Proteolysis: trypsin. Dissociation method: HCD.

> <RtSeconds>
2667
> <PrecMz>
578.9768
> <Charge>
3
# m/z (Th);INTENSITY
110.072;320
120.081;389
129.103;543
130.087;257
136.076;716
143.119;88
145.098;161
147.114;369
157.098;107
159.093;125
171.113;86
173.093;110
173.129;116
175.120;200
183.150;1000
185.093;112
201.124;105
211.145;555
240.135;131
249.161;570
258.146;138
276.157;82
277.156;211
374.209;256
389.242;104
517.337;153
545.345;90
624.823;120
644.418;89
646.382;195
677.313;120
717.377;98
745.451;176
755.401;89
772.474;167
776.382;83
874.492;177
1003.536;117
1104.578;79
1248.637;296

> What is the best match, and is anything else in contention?
PLYIGSTEEVEKLEK [very high]

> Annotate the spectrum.
* 183.150 = a2
* 136.076 = immonium Y
* 249.161 = internal-LY-CO
* 211.145 = b2
* 129.103 = y1-H2O
* 147.114 = y1
* 1248.637 = y11
* 130.087 = y1-NH3
* 374.209 = b3
* 277.156 = internal-LY
* 646.382 = y5
* 874.492 = y7
* 745.451 = y6
* 517.337 = y4
* 258.146 = y2-H2O
* 624.823 = y11++
* 1003.536 = y8
* 389.242 = y3
* 143.119 = internal-IG-CO
* 171.113 = internal-IG
* 276.157 = y2
* 1104.578 = y9

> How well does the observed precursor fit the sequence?
Calc. m/z 578.9769, error -0.1 ppm.

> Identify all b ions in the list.
b2 and b3.

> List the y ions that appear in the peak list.
y1, y2, y3, y4, y5, y6, y7, y8, y9 and y11.